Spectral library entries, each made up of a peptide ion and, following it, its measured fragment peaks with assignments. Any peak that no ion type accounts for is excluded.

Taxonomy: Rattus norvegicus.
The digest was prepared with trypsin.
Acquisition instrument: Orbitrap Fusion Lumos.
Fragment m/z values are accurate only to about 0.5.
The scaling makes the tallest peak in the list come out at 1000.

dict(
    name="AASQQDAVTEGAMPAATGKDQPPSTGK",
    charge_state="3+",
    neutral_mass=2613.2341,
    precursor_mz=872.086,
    peak_list={586.37: (51, "y6"), 629.36: (53, "y13^2"), 654.36: (57, "b7-H2O"), 678.08: (226, "y14^2"), 743.56: (124, "y15^2"), 753.43: (81, "b8-H2O or y23^3"), 771.51: (77, "b8"), 779.01: (68, "y16^2"), 796.07: (119, "y24^3"), 807.71: (433, "y17^2"), 825.04: (585, "y25^3"), 922.74: (1000, "y19^2"), 972.30: (428, "y20^2"), 1007.73: (281, "y21^2"), 1065.35: (680, "y22^2"), 1129.38: (565, "y23^2 or b12"), 1193.16: (62, "y24^2")}
)
Match confidence: near certain, 99%

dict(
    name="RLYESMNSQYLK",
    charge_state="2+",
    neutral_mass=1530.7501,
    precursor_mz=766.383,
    peak_list={562.33: (484, "b4"), 637.03: (571, "b10^2"), 757.11: (693, "parent-H2O^2"), 780.45: (248, "b6"), 894.48: (284, "b7"), 963.58: (326, "b8-H2O"), 970.50: (343, "y8"), 1109.56: (798, "b9"), 1110.55: (596, "b9+i"), 1272.63: (1000, "b10"), 1273.64: (502, "b10+i"), 1385.70: (982, "b11"), 1386.80: (603, "b11+i")}
)
Match confidence: near certain, 99%